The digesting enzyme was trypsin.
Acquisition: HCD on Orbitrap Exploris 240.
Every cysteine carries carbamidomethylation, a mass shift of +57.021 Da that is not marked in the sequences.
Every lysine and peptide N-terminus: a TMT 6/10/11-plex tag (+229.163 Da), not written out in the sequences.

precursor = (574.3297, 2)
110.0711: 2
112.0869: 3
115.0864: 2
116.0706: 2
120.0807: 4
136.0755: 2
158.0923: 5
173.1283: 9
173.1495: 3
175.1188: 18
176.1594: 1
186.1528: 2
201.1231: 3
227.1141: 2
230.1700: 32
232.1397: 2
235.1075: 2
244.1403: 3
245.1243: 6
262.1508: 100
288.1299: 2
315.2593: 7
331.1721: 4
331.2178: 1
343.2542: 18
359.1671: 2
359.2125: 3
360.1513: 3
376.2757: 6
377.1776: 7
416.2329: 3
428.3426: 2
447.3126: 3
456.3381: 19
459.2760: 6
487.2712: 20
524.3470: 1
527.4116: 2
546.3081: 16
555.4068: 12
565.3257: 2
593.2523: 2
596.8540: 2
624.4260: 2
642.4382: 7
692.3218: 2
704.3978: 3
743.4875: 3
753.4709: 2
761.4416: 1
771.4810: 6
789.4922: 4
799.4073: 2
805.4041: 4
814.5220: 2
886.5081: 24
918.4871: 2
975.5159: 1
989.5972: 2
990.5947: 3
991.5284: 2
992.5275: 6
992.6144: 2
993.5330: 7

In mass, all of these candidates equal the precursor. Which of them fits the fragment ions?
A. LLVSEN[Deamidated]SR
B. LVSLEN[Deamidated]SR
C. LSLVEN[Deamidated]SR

Option A, LLVSEN[Deamidated]SR. Matched b and y ions stand at 12 for A, 8 for B and 8 for C.

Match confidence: secure, 99%
Peak assignments: 175.1188 y1; 262.1508 y2; 377.1776 y3; 593.2523 y5; 692.3218 y6; 805.4041 y7; 343.2542 b1; 456.3381 b2; 555.4068 b3; 642.4382 b4; 771.4810 b5; 886.5081 b6; 158.0923 y1-NH3; 244.1403 y2-H2O; 245.1243 y2-NH3; 359.1671 y3-H2O; 360.1513 y3-NH3; 624.4260 b4-H2O; 753.4709 b5-H2O; 315.2593 a1; 428.3426 a2; 527.4116 a3; 743.4875 a5; 565.3257 p-H2O++; 112.0869 immonium R-NH3; 230.1700 cleaved tag